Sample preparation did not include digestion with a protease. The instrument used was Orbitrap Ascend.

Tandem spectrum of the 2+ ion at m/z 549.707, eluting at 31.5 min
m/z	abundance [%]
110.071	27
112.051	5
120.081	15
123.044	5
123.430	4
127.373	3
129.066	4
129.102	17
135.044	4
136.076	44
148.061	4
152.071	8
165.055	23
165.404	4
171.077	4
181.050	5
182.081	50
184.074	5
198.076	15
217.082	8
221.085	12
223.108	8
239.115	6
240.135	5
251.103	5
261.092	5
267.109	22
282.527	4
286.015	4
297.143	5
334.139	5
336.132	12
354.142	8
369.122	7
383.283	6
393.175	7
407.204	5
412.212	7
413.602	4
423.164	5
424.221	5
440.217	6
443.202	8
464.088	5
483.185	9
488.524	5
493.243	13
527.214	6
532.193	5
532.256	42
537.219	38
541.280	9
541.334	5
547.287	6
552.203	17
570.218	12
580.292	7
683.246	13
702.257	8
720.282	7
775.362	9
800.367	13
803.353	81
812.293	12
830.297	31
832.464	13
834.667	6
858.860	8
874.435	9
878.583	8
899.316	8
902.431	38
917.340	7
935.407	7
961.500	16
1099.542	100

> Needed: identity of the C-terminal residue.
Residue: tyrosine (Y).

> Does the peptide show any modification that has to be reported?
No reportable modification.

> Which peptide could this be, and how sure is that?
- ESHESMESY (99%)

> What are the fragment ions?
y1 +Y = 182.081, b2 +ES = 217.082, b3 +H = 354.142, b4 +E = 483.185, b5 +S = 570.218, b7 +ME = 830.297, b8 +S = 917.340, y2-H2O = 251.103, b3-H2O = 336.132, b5-H2O = 552.203, b6-H2O = 683.246, b7-H2O = 812.293, b8-H2O = 899.316, immonium H = 110.071, immonium Y = 136.076

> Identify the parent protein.
Matrix Gla protein (MGP, P08493), residues 21 to 29.

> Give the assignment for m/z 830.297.
m/z 830.297 is labelled b7, which refers to the first 7 residues (ESHESME), charge 1+.